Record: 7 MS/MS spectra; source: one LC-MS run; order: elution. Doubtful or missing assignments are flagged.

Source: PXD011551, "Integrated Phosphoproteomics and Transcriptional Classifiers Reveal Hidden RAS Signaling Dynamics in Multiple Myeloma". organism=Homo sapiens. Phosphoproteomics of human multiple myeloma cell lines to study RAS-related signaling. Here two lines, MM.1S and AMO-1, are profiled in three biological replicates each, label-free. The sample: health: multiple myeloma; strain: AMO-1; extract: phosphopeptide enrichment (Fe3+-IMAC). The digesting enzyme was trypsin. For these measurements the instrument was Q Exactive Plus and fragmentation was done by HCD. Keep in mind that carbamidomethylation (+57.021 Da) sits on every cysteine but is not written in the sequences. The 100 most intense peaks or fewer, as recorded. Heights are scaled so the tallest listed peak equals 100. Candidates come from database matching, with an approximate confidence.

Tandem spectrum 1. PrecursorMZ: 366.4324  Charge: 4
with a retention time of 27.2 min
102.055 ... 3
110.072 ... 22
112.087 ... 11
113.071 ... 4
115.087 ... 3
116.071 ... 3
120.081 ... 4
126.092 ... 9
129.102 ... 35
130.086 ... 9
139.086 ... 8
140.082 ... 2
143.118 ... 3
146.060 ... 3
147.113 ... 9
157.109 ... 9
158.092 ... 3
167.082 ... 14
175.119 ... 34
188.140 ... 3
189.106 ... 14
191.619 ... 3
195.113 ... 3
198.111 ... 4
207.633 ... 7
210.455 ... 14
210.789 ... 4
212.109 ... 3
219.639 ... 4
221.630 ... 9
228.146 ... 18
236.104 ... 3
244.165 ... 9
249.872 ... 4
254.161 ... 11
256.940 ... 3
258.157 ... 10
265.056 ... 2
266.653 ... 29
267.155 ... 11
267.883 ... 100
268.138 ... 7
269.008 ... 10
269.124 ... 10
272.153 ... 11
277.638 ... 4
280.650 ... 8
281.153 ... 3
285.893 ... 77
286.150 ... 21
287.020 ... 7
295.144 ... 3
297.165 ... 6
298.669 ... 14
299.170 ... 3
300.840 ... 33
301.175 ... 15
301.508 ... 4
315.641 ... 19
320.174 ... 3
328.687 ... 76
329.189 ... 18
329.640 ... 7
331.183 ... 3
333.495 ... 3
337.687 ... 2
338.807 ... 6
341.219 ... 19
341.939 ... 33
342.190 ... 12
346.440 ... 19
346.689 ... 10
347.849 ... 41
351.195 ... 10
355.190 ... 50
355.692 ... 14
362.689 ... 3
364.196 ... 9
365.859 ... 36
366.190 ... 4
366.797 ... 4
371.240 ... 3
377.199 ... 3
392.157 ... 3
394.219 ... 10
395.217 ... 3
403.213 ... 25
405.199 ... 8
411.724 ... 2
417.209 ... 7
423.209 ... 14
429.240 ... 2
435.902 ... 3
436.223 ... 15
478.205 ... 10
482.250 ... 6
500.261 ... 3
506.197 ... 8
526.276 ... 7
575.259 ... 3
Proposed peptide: RRETPS[+79.9663]PRPMR
ID confidence: very high
Molecular formula: C56H100N23O19PS
Calculated mass: 1461.7024 Da
Matched intensity: 26%
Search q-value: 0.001
Protein: Serine/arginine repetitive matrix protein 2 (SRRM2, Q9UQ35)
Residues: 2735-2745
Stretches of unproven order: P5-S6, P7-R8, P9-M10
Marked peaks: immonium E 102.055; immonium R-17 112.087; b2^2 157.109; y1-17 158.092; y1 175.119; b3^2 221.630; b4^2 272.153; y5-17^2 320.174; y5^2 328.687; y5^2 isotope 329.189; precursor-98^4 341.939; precursor-98^4 isotope 342.190; b6-98^2 355.190; b6-98^2 isotope 355.692; y3 403.213; y7-98^2 411.724; b4-17 526.276

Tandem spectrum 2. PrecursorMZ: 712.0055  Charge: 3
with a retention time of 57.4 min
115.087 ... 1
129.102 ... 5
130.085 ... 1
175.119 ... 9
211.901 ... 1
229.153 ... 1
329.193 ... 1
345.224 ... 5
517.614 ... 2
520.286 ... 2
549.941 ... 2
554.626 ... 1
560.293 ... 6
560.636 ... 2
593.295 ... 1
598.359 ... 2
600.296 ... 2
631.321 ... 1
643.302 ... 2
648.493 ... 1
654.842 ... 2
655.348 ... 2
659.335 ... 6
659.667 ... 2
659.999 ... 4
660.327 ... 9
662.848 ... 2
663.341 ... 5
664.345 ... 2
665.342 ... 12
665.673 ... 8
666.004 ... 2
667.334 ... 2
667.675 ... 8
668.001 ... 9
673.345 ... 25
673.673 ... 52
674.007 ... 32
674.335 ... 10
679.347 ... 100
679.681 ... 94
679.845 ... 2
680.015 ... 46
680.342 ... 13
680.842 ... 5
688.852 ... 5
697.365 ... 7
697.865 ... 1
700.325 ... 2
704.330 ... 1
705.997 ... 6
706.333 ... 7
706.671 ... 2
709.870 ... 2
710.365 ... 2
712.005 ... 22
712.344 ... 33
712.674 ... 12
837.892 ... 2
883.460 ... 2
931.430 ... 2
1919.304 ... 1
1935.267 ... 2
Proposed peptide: EVEERS[+79.9663]RERPSQPEGLR
ID confidence: high
Molecular formula: C83H141N30O34P
Calculated mass: 2132.9964 Da
Matched intensity: 58%
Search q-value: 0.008
Protein: Eukaryotic translation initiation factor 4 gamma 1 (EIF4G1, Q04637)
Residues: 1189-1205
Stretches of unproven order: E1-R5, R7-E8, P10-E14, G15-L16
Marked peaks: y1 175.119; y3 345.224; y9^2 520.286; b5 643.302; y11^2 662.848; precursor-98^3 679.347; precursor-98^3 isotope 679.681; precursor-98^3 2nd isotope 680.015; y12-98^2 697.365; y12-98^2 isotope 697.865; precursor-18^3 705.997; precursor-18^3 isotope 706.333; precursor-18^3 2nd isotope 706.671; precursor^3 712.005; precursor^3 isotope 712.344; precursor^3 2nd isotope 712.674; y8 883.460

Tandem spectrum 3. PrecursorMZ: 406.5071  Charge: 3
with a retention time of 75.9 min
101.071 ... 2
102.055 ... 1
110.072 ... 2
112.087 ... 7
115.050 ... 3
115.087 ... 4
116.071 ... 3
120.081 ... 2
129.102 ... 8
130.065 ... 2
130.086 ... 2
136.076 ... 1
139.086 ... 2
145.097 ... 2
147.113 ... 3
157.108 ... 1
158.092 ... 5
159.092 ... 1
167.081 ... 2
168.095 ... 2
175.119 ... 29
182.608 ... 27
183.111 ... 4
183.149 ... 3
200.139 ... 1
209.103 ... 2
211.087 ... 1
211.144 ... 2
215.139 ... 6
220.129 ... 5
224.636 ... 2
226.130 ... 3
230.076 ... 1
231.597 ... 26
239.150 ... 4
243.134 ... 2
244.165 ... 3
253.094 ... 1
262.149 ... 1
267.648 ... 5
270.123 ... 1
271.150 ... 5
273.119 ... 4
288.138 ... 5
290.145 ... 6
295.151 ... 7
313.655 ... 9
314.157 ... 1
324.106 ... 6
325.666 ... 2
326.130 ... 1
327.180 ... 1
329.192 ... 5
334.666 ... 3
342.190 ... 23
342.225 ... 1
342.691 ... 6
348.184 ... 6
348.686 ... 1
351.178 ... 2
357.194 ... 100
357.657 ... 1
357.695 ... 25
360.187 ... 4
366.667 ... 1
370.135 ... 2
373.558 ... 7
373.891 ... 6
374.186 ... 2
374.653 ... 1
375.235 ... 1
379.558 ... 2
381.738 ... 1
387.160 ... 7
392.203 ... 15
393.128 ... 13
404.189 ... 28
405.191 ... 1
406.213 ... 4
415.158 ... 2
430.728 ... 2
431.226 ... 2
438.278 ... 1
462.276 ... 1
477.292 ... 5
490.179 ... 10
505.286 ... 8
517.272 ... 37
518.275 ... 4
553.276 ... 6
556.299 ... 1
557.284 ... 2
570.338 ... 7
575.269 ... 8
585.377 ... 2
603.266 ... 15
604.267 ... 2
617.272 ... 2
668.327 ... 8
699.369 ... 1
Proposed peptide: S[+79.9663]RS[+79.9663]PLLNDR
ID confidence: very high
Molecular formula: C43H78N16O21P2
Calculated mass: 1216.5003 Da
Matched intensity: 29%
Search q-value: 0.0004
Protein: Serine/threonine-protein kinase PRP4 homolog (PRP4K, Q13523)
Residues: 366-374
Stretches of unproven order: S1-R2, S3-L5
Marked peaks: immonium R-17 112.087; y1-18 157.108; y1-17 158.092; y1 175.119; b2-98 226.130; y2-17 273.119; y2 290.145; b2 324.106; y3-17 387.160; b3-98 393.128; y3 404.189; y3 isotope 405.191; b4-98 490.179; y4 517.272; y4 isotope 518.275; b5-98 603.266; b5-98 isotope 604.267

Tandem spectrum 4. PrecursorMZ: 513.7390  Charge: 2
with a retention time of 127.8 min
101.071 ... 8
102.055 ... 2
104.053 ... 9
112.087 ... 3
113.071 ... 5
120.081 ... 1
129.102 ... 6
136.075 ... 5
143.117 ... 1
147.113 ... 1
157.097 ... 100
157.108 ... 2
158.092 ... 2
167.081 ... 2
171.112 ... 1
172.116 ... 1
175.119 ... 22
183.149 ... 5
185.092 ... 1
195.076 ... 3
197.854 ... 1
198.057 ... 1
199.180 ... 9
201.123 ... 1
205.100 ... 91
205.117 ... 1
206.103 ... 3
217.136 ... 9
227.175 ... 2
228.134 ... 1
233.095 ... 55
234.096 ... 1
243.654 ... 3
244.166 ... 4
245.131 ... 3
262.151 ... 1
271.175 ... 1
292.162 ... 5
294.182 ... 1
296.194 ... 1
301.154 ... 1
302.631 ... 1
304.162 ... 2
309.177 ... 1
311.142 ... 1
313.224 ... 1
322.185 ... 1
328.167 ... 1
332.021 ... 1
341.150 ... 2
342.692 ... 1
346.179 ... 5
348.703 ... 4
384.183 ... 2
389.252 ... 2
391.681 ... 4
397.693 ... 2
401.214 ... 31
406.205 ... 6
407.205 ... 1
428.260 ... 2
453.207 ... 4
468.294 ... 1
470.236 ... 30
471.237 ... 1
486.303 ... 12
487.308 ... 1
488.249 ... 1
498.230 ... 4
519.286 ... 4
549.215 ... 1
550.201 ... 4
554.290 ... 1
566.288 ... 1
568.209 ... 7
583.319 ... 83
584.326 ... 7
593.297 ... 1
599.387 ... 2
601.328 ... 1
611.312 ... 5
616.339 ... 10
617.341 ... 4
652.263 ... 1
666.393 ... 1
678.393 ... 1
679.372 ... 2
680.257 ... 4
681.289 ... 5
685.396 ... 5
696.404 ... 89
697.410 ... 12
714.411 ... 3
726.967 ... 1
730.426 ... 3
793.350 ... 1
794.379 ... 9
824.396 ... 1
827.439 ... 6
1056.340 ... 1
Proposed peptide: TMIIS[+79.9663]PER
ID confidence: very high
Molecular formula: C40H72N11O16PS
Calculated mass: 1025.4617 Da
Matched intensity: 67%
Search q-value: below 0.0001
Protein: Splicing factor 3B subunit 1 (SF3B1, O75533)
Residues: 125-132
Stretches of unproven order: T1-M2
Marked peaks: immonium E 102.055; immonium M 104.053; immonium R-17 112.087; y1-18 157.108; y1-17 158.092; y1 175.119; internal II-28 199.180; a2 205.100; a2 isotope 206.103; internal MI-28 217.136; internal II 227.175; b2 233.095; b2 isotope 234.096; internal MI 245.131; y5-98^2 292.162; y2 304.162; b3-18 328.167; y5^2 341.150; b3 346.179; y6-98^2 348.703; y3-17 384.183; y6^2 397.693; y3 401.214; y4-98 470.236; y4-98 isotope 471.237; y4-18 550.201; y4 568.209; y5-98 583.319; y5-98 isotope 584.326; y5 681.289; y6-98 696.404; y6-98 isotope 697.410; y6 794.379; y7-98 827.439

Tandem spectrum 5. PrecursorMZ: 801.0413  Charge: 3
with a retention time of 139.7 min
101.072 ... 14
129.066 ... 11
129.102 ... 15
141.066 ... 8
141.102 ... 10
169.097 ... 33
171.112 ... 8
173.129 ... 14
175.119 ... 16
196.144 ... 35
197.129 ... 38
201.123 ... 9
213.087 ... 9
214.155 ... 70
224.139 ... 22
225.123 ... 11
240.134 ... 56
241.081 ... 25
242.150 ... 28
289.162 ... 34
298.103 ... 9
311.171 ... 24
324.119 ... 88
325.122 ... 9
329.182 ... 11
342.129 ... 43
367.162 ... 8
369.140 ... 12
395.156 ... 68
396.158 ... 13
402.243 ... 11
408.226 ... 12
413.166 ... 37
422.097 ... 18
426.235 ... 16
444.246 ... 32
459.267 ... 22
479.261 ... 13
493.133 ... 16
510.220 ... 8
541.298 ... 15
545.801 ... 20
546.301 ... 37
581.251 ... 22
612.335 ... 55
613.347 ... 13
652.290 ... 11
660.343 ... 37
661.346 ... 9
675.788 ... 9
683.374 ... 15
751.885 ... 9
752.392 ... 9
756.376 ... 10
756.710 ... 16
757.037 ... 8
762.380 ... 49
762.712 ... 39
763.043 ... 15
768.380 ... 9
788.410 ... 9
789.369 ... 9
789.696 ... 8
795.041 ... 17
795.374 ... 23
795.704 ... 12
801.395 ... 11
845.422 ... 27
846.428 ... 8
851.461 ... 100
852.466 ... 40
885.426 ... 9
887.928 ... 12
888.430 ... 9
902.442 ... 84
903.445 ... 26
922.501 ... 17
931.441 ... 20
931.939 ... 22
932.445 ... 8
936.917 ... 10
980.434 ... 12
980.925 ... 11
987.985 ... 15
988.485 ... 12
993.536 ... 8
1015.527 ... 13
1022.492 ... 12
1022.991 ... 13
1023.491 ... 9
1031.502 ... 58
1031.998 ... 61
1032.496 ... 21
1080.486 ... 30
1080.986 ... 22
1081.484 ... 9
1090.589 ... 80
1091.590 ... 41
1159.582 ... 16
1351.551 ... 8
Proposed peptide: QLSLSSS[+79.9663]RSSEGSLGGQNSGIGGR
ID confidence: very low
Next best: QLSLSSSRSS[+79.9663]EGSLGGQNSGIGGR [very low]; QLSLSS[+79.9663]SRSSEGSLGGQNSGIGGR [very low]; QLSLSSSRS[+79.9663]SEGSLGGQNSGIGGR [very low]
Same sequence; the site is what is uncertain.
Protein: LIM domain-containing protein 1 (LIMD1, Q9UGP4)
Residues: 231-254
Marked peaks for the first candidate: a1 101.072; y1 175.119; a2 214.155; b2-18 224.139; b2-17 225.123; b2 242.150; y3 289.162; b3-18 311.171; b3 329.182; y4 402.243; y5 459.267; y6 546.301; y7 660.343; y7 isotope 661.346; precursor-98^3 768.380; precursor-18^3 795.041; precursor-18^3 isotope 795.374; precursor-18^3 2nd isotope 795.704; y9 845.422; y9 isotope 846.428; y19-98^2 887.928; y19-98^2 isotope 888.430; y10 902.442; y10 isotope 903.445; y20-98^2 931.441; y20-98^2 isotope 931.939; y20-98^2 2nd isotope 932.445; y19^2 936.917; y20^2 980.434; y21-98^2 987.985; y21-98^2 isotope 988.485; y11 1015.527; y22-98^2 1031.502; y22-98^2 isotope 1031.998; y22-98^2 2nd isotope 1032.496; y22^2 1080.486; y22^2 isotope 1080.986; y22^2 2nd isotope 1081.484; y13 1159.582

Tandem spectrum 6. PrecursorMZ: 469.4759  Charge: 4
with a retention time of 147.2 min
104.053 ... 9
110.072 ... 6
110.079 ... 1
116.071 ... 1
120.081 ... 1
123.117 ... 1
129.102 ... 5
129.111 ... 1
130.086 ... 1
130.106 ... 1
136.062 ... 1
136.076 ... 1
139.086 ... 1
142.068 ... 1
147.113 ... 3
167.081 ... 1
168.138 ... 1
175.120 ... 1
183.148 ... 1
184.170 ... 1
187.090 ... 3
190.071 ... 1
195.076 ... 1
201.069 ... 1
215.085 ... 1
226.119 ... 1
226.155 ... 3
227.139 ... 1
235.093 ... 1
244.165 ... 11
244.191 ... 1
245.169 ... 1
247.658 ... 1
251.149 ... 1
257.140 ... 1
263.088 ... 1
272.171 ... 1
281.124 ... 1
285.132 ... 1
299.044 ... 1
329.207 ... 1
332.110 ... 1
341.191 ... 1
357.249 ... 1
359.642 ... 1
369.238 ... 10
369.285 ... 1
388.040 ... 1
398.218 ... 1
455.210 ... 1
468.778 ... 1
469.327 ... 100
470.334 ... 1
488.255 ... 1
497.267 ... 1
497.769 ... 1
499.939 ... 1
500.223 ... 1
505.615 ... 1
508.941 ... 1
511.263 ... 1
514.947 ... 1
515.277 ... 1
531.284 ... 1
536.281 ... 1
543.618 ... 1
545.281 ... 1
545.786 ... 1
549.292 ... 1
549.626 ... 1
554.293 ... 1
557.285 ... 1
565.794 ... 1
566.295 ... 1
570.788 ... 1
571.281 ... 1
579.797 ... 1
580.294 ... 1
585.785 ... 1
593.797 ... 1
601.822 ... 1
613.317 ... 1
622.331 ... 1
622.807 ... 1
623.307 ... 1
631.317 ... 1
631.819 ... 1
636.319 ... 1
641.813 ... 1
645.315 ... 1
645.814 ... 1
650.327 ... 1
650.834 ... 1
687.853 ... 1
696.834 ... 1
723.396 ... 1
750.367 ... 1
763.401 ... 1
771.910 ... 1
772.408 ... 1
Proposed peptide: MMS[+79.9663]PNKLHTNFHIPK
ID confidence: very high
Molecular formula: C80H128N23O23PS2
Calculated mass: 1873.8732 Da
Matched intensity: 23%
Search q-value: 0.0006
Protein: Tyrosine-protein kinase BAZ1B (BAZ1B, Q9UIG0)
Residues: 372-386
Stretches of unproven order: S3-L7, H8-F11
Marked peaks: immonium M 104.053; immonium H 110.072; immonium F 120.081; y1-18 129.102; y1-17 130.086; y1-18 isotope 130.106; y1 147.113; y2-18 226.155; y2-17 227.139; a2 235.093; y2 244.165; y2 isotope 245.169; y4^2 247.658; b2 263.088; b3-98 332.110; y3 357.249; internal FHI 398.218; y8^2 497.267; y8^2 isotope 497.769; internal HTNF 500.223

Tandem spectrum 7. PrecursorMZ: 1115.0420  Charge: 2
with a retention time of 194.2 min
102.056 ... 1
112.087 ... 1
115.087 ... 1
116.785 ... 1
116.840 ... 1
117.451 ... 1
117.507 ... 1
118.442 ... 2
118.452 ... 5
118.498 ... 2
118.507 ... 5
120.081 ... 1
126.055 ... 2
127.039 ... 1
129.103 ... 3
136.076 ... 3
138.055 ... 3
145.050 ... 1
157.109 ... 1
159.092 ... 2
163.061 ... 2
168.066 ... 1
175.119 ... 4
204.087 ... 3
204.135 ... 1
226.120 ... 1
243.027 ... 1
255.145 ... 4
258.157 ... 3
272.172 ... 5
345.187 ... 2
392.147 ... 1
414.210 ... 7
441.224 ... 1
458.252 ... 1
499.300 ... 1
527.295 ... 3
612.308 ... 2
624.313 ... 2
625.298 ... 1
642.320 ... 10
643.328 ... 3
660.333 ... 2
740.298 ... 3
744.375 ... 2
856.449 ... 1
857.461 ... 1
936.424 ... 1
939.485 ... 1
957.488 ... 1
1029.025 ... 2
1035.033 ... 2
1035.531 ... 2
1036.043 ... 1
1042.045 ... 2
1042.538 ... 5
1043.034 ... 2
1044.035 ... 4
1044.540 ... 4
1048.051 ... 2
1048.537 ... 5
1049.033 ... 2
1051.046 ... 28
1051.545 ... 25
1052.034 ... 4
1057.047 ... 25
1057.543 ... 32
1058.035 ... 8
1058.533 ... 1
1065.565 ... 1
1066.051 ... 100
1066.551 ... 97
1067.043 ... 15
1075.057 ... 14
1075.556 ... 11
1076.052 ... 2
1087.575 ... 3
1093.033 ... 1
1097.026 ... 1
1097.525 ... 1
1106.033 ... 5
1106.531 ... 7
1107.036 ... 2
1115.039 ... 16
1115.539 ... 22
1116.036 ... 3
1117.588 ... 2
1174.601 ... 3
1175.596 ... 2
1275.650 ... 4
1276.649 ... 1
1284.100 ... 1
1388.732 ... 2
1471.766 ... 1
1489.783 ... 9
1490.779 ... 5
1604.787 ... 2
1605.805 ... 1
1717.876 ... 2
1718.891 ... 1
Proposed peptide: RTSS[+79.9663]LDTITGPYLTGQWPR
ID confidence: high
Next best: RTS[+79.9663]SLDTITGPYLTGQWPR [very low]
Same sequence; the site is what is uncertain.
Molecular formula: C95H150N27O33P
Calculated mass: 2228.0627 Da
Matched intensity: 58%
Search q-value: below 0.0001
Protein: Glucocorticoid-induced transcript 1 protein (GLCCI1, Q86VQ1)
Residues: 169-187
Stretches of unproven order: R1-T2, S4-D6, P11-L13, T14-Q16
Marked peaks for the first candidate: immonium R-17 112.087; immonium Y 136.076; y1-18 157.109; immonium W 159.092; y1 175.119; y2-17 255.145; b2 258.157; y2 272.172; b3 345.187; b4-98 414.210; y3-17 441.224; y3 458.252; b5-98 527.295; b6-98 642.320; b6-98 isotope 643.328; internal PYLTGQ 660.333; b6 740.298; y6 744.375; b8-98 856.449; b8-18 936.424; precursor-98^2 1066.051; precursor-98^2 isotope 1066.551; precursor-98^2 2nd isotope 1067.043; precursor-18^2 1106.033; precursor-18^2 isotope 1106.531; precursor-18^2 2nd isotope 1107.036; precursor^2 1115.039; precursor^2 isotope 1115.539; precursor^2 2nd isotope 1116.036; y9 1117.588; y10 1174.601; y10 isotope 1175.596; y11 1275.650; y11 isotope 1276.649; y12 1388.732; y13-18 1471.766; y13 1489.783; y13 isotope 1490.779